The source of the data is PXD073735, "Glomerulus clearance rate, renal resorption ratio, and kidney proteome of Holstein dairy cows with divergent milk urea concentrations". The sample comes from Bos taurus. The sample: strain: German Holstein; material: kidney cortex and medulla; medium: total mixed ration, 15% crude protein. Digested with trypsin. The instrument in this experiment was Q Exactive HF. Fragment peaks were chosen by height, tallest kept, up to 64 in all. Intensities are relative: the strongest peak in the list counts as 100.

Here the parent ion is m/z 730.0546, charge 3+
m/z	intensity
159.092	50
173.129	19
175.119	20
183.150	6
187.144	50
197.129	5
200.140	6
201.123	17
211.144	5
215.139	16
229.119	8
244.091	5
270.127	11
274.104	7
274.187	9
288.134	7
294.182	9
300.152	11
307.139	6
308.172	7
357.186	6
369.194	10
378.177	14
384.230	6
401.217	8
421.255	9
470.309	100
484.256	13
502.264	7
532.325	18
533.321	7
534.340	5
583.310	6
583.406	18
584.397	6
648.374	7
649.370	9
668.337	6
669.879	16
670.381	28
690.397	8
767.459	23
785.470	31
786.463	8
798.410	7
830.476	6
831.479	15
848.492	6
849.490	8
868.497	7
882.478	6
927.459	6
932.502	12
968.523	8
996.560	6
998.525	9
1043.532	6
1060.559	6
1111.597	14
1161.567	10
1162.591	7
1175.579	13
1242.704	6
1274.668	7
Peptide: TLWTVLDAIDQM(ox)W(ox)LPVVR - 75%; else something else - 25%
Observed mass: 2187.142 Da
Fragment assignments: 159.092 -> immonium W; 173.129 -> TV-CO internal; 175.119 -> y1; 183.150 -> LP-CO internal; 187.144 -> a2; 197.129 -> b2-H2O; 201.123 -> TV internal; 211.144 -> LP internal; 215.139 -> b2; 229.119 -> LD internal; 244.091 -> DQ internal; 274.187 -> y2; 288.134 -> WT internal; 300.152 -> LDA internal; 401.217 -> b3; 470.309 -> y4; 484.256 -> b4-H2O; 502.264 -> b4; 785.470 -> y6; 868.497 -> y7-CH4SO; 882.478 -> b8-H2O; 932.502 -> y7; 996.560 -> y8-CH4SO; 1043.532 -> y8-NH3; 1060.559 -> y8; 1175.579 -> y9